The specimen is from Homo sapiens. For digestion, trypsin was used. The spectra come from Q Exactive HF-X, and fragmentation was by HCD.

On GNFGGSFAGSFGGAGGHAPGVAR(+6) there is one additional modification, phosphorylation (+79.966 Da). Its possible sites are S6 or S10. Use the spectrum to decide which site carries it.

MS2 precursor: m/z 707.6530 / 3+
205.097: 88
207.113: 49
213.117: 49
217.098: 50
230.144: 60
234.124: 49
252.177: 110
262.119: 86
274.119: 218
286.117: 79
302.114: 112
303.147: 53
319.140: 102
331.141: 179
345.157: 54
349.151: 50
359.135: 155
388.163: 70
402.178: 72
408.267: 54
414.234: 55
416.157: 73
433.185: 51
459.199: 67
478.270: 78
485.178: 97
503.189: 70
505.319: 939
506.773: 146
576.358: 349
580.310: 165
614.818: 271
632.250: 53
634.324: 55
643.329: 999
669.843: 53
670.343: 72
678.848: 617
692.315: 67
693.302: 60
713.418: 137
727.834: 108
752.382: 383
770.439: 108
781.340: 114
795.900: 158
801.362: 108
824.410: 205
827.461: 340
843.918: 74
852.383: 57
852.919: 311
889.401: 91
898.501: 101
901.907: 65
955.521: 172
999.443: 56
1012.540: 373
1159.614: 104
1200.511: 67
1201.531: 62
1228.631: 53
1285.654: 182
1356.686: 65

Site assignment: S10 (GNFGGSFAGS(ph)FGGAGGHAPGVAR(+6)). On the basis of y15 2+ at 692.315 and y16 2+ at 727.834, the site that fits is S10, not S6.

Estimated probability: 99%
Peak labels:
int. FG 205.10
int. NF-CO 234.12
y2 252.18
int. NF 262.12
b3-NH3 302.11
b3 319.14
int. FGGS 349.15
b4-NH3 359.14
y4 408.27
y9 2+ 414.23
b5-NH3 416.16
b5 433.19
b6-NH3 503.19
y5 505.32
y12 2+ 506.77
y6 576.36
y13 2+ 580.31
y14-H3PO4 2+ 614.82
y15-H3PO4 2+ 643.33
y16-H3PO4 2+ 678.85
y15 2+ 692.32
y7 713.42
y16 2+ 727.83
y17-H3PO4 2+ 752.38
y8 770.44
y18-H3PO4 2+ 795.90
y19-H3PO4 2+ 824.41
y9 827.46
y20-H3PO4 2+ 852.92
y10 898.50
y20 2+ 901.91
y11 955.52
y12 1012.54
y13 1159.61
y14-H3PO4 1228.63
y15-H3PO4 1285.65
y16-H3PO4 1356.69